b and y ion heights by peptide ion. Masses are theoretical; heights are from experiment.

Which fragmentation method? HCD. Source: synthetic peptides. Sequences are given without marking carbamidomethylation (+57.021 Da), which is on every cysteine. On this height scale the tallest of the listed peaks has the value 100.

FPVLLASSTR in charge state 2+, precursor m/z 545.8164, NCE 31
{634.352, 100} y6|{747.436, 99} y7|{245.128, 73} b2|{175.119, 70} y1|{521.268, 63} y5|
{472.282, 61} y9^2+|{846.504, 47} y8|{344.197, 34} b3|{450.231, 26} y4|{457.281, 16} b4|
{363.199, 13} y3|{943.557, 11} y9|{276.167, 6} y2|{570.365, 5} b5|{374.222, 4} y7^2+|
{815.466, 1} b8|{641.402, 1} b6

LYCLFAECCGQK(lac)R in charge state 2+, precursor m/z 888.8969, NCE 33
{277.155, 100} b2|{175.119, 82} y1|{560.315, 75} y4|{375.235, 20} y2

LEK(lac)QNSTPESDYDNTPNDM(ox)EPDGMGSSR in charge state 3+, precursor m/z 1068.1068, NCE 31
{806.346, 100} y8|{704.777, 82} y13^2+|{1408.547, 49} y13|{175.119, 41} y1|{406.204, 28} y4|
{443.250, 25} b3|{594.266, 16} y6|{571.309, 14} b4|{1165.445, 10} y21^2+|{262.151, 9} y2|
{1693.719, 9} b14|{873.431, 8} b7|{136.073, 7} imm. Y|{951.367, 6} y17^2+|{1901.728, 6} y17|
{935.389, 5} y9|{550.267, 5} b9^2+|{1060.948, 5} b18^2+|{537.245, 4} y5|{1134.466, 4} b19^2+|
{1509.594, 3} y14|{349.183, 3} y3|{897.887, 3} b15^2+|{755.301, 2} y14^2+|{1082.424, 2} y10|
{772.384, 1} b6

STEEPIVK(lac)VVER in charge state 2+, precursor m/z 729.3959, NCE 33
{1011.620, 100} y8|{175.119, 29} y1|{506.313, 25} y8^2+|{801.483, 23} y6|{702.414, 17} y5|
{189.087, 12} b2|{1140.662, 11} y9|{502.298, 11} y4|{914.567, 10} y7|{1269.705, 8} y10|
{304.162, 5} y2|{403.230, 4} y3|{318.130, 4} b3|{447.172, 4} b4

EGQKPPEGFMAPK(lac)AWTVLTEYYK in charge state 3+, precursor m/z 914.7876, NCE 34
{147.113, 100} y1|{1202.609, 90} y9|{1273.646, 86} y10|{816.414, 73} y6|{970.463, 72} b9|
{1172.541, 68} b11|{785.911, 67} y12^2+|{1016.530, 56} y8|{703.330, 55} y5|{473.239, 52} y3|
{1570.815, 51} y12|{602.282, 46} y4|{310.176, 46} y2|{1214.616, 25} y20^2+|{315.130, 24} b3|
{1101.503, 22} b10|{1641.852, 18} y13|{737.385, 18} y11^2+|{485.735, 18} b9^2+

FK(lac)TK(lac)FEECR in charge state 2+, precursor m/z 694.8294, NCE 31
{348.192, 100} b2|{175.119, 51} y1|{449.239, 42} b3|{649.356, 8} b4|{796.424, 3} b5|
{463.237, 1} b6^2+|{940.419, 1} y6|{1041.467, 1} y7|{925.467, 1} b6|{1054.509, 1} b7|
{370.655, 1} y5^2+

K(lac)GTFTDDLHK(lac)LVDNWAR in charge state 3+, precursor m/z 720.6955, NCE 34
{1073.574, 100} y8|{873.458, 92} y7|{546.278, 59} y4|{760.374, 50} y6|{258.145, 50} b2|
{359.193, 43} b3|{1210.633, 40} y9|{661.305, 36} y5|{175.119, 36} y1|{980.482, 28} y16^2+|
{605.820, 28} y9^2+|{901.447, 25} y14^2+|{827.913, 20} y13^2+|{951.971, 20} y15^2+|{1087.505, 15} b9|
{662.362, 13} y10^2+|{1553.771, 10} y12|{1323.717, 10} y10|{719.875, 8} y11^2+|{432.235, 8} y3|
{246.156, 7} y2|{1654.818, 6} y13|{1438.744, 4} y11|{506.261, 4} b4

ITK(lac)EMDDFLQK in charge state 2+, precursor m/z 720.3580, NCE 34
{1025.461, 100} y8|{896.418, 81} y7|{1225.577, 40} y9|{765.378, 35} y6|{275.171, 33} y2|
{147.113, 33} y1|{535.324, 31} y4|{388.255, 27} y3|{215.139, 25} b2|{650.351, 23} y5|
{613.292, 15} y9^2+|{1326.625, 11} y10|{415.255, 8} b3|{663.816, 8} y10^2+|{544.298, 6} b4|
{1052.460, 3} b8

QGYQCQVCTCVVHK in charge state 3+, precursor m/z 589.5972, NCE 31
{903.418, 100} y7|{284.172, 65} y2|{743.387, 55} y6|{349.151, 51} b3|{642.339, 46} y5|
{1002.486, 33} y8|{147.113, 29} y1|{482.309, 25} y4|{765.298, 25} b6|{383.240, 24} y3|
{477.209, 17} b4|{637.240, 15} b5|{186.087, 15} b2|{645.791, 12} y10^2+|{501.747, 11} y8^2+|
{321.673, 9} y5^2+|{452.212, 8} y7^2+|{372.197, 6} y6^2+|{709.820, 6} y11^2+|{864.367, 4} b7|
{1290.575, 3} y10|{1130.545, 2} y9

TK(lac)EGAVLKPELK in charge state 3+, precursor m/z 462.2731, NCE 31
{147.113, 100} y1|{260.197, 46} y2|{486.292, 41} y4|{302.171, 34} b2|{542.324, 33} y10^2+|
{727.471, 24} y6|{614.387, 19} y5|{477.803, 13} y9^2+|{642.382, 13} y11^2+|{559.272, 11} b5|
{431.214, 8} b3|{658.341, 5} b6|{488.235, 4} b4|{954.598, 4} y9|{307.697, 3} y5^2+|
{413.773, 3} y7^2+|{449.292, 2} y8^2+|{364.239, 2} y6^2+|{826.540, 1} y7|{243.650, 1} y4^2+|
{771.425, 1} b7

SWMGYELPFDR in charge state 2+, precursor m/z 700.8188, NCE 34
{996.479, 100} y8|{274.119, 87} b2|{1127.519, 82} y9|{175.119, 51} y1|{534.267, 50} y4|
{647.351, 39} y5|{776.394, 30} y6|{939.457, 24} y7|{462.181, 4} b4|{290.146, 3} y2|
{437.214, 2} y3|{405.159, 2} b3